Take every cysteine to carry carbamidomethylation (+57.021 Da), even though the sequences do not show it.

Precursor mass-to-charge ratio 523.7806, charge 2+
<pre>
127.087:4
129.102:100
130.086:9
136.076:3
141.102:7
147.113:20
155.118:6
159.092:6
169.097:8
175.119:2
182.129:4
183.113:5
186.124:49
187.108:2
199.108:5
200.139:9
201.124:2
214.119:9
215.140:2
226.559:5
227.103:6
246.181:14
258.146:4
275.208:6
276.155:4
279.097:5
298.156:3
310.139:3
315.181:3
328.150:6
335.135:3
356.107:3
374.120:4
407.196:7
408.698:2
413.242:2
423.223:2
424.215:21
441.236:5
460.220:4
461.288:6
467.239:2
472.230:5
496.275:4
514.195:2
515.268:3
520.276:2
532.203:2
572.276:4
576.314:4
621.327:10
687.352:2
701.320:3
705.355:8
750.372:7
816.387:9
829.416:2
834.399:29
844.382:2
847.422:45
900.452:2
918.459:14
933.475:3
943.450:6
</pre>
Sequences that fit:
#1 KAPETLMEK, 0.99
Precursor error: -1.1 ppm | Intensity explained: 54% | Bonds covered: 8 of 8 | Order taken from the database: none
Ions assigned:
y_1 147.113
y_2 276.155
y_3 407.196
y_4 520.276
y_5 621.327
y_6 750.372
y_7 847.422
y_7²⁺ 424.215
y_8 918.459
b_2 200.139
b_8 900.452
y_1-H2O 129.102
y_1-NH3 130.086
y_2-H2O 258.146
y_7-H2O 829.416
b_2-H2O 182.129
b_2-NH3 183.113
prec-NH3²⁺ 515.268
internal PET-H2O 310.139
internal PET 328.150
internal PETL 441.236
internal PETLM 572.276
internal PETLME 701.320

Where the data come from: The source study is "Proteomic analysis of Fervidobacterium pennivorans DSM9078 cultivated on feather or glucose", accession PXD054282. The biological source of the sample is Fervidobacterium pennivorans DSM 9078. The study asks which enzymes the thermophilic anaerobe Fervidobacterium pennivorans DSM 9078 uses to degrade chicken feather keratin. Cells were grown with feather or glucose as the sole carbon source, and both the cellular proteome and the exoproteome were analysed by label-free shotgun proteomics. Experimental condition: strain: DSM 9078; genome: CP003260. Peptides were produced with trypsin as the protease. Recorded on Orbitrap Exploris 480.